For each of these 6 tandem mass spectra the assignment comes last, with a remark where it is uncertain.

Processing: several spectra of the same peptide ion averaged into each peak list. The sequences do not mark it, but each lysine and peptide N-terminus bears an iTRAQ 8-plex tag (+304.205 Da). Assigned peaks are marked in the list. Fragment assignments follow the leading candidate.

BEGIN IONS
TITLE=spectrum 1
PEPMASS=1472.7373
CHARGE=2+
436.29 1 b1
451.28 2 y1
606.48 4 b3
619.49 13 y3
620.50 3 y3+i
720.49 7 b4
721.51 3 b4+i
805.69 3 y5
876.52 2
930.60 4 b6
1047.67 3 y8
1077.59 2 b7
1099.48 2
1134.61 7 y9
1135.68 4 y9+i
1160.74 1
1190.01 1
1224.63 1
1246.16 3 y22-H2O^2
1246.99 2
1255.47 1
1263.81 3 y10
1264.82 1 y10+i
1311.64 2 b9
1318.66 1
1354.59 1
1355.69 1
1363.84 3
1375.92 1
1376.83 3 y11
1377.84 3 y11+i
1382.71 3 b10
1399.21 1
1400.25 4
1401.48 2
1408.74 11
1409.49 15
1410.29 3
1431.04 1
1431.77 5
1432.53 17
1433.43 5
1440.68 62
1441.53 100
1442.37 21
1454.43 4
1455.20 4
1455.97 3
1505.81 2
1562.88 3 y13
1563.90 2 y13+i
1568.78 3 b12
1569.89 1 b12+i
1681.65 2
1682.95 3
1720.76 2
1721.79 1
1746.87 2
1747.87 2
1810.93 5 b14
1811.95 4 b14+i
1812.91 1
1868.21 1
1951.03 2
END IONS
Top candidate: MGINPIM[+15.9949]M[+15.9949]SAGELESGNAGEPAK
Estimated confidence: firm
Modified residues: oxidation on M7 and oxidation on M8; Elemental formula: C109[13C]14H206N32[15N]2O42S3; Bonds covered: 14 of 22

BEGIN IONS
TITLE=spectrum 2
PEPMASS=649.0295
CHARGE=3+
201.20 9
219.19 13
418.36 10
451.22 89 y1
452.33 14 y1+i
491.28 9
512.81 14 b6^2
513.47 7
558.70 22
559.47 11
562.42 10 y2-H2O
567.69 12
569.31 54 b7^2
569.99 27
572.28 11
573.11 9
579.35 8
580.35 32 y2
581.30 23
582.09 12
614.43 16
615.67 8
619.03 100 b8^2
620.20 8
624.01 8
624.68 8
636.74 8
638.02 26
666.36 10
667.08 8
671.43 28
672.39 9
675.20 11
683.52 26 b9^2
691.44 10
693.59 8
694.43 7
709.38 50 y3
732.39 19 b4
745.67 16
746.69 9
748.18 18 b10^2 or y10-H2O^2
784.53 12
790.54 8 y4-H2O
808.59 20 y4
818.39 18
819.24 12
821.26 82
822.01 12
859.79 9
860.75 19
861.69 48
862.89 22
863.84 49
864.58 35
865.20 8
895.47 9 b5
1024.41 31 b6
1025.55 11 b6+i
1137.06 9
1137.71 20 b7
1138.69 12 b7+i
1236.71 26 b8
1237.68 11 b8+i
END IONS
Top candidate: QDAIYELVEEK
Estimated confidence: firm
Modified residues: only the fixed ones; Elemental formula: C73[13C]14H141N19[15N]2O28; Bonds covered: 7 of 10

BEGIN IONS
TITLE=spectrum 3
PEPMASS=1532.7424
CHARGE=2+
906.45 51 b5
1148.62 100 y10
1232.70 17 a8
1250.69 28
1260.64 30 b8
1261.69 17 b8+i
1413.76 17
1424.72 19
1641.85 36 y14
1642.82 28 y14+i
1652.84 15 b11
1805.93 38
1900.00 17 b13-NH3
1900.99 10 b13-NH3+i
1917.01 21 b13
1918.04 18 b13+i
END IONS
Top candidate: NIMENPAWYTQYTPYQAEISQGR
Estimated confidence: tentative

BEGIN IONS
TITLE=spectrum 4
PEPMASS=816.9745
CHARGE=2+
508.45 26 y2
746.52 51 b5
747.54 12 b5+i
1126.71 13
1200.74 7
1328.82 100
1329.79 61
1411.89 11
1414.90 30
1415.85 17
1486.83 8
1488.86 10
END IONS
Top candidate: GGTLISYEGK
Estimated confidence: tentative

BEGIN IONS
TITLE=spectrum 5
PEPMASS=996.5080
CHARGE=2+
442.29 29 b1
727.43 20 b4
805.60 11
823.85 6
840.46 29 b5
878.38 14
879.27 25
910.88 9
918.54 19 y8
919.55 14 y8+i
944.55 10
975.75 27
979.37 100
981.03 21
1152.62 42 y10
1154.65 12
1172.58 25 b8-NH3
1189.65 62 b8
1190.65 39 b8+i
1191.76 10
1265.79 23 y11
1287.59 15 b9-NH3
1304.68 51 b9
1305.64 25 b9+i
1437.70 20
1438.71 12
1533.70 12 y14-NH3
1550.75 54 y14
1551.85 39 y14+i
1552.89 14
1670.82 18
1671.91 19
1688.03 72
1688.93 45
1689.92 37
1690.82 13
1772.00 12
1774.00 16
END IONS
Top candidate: HNGNISFDDVTEIAR
Estimated confidence: good
Modified residues: only the fixed ones; Elemental formula: C78[13C]7H134N25[15N]O29; Bonds covered: 6 of 14

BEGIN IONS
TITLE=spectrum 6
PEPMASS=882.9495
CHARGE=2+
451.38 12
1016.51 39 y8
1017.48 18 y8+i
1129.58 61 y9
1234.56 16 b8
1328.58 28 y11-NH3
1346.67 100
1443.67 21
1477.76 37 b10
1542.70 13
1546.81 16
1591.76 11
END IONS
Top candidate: DSEIENELNELR
Estimated confidence: good
Modified residues: only the fixed ones; Elemental formula: C66[13C]7H121N20[15N]O29; Bonds covered: 4 of 11

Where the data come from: The sample derives from Arabidopsis thaliana. Peptides were fragmented with CID. Low-resolution MS/MS; allow 0.5 m/z on fragment masses.